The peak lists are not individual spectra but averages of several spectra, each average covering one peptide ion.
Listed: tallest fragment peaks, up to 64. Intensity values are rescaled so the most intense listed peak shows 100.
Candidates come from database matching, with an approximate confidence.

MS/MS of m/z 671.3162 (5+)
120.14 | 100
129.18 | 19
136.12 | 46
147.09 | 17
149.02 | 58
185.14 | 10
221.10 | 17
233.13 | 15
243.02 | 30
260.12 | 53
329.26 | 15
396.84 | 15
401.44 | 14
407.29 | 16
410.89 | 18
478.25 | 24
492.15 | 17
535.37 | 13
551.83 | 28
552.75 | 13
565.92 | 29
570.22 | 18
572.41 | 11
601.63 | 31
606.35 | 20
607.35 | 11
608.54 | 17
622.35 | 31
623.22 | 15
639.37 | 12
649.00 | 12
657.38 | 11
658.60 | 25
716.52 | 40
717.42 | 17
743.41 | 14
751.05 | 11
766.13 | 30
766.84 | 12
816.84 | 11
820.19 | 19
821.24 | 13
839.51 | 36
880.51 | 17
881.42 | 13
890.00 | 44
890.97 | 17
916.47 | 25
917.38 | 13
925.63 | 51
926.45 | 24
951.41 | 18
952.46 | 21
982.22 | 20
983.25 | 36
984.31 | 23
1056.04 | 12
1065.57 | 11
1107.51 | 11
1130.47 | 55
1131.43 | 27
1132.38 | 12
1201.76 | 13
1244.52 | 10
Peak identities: y1+ +K 147.09 | y2+ +L 260.12 | y3+ +F 407.29 | y4+ +Q 535.37 | y5+ +A 606.35 | y6+ +H 743.41 | y7+ +H 880.51 | y8+ +A 951.41 | y10++ +HI 601.63 | y12++ +DD 716.52 | y13++ +V 766.13 | y14++ +F 839.51 | y15++ +T 890.00 | y16++ +A 925.63 | y17++ +I 982.22 | y18++ +F 1056.04 | b10++ 622.35 | b25+++ 983.25 | y1-H2O+ 129.18 | b16-H2O++ 952.46 | a2+ 233.13 | y16-H2O++ or b23+++ 916.47 | y10+ or b20++ 1201.76 | imm. F 120.14 | imm. Y 136.12
Best match: MQ[+0.9840]PGYDHSYYFIATFVDDHIAHHAQFLK (prob. 0.99)
Modified residues: deamidation on Q2
Calculated mass: 3351.5448 Da
Bonds covered: 16 of 27

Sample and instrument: Species: Zea mays. The experiment used HCD for fragmentation. Fragment masses are of low resolution, good to about 0.5 m/z.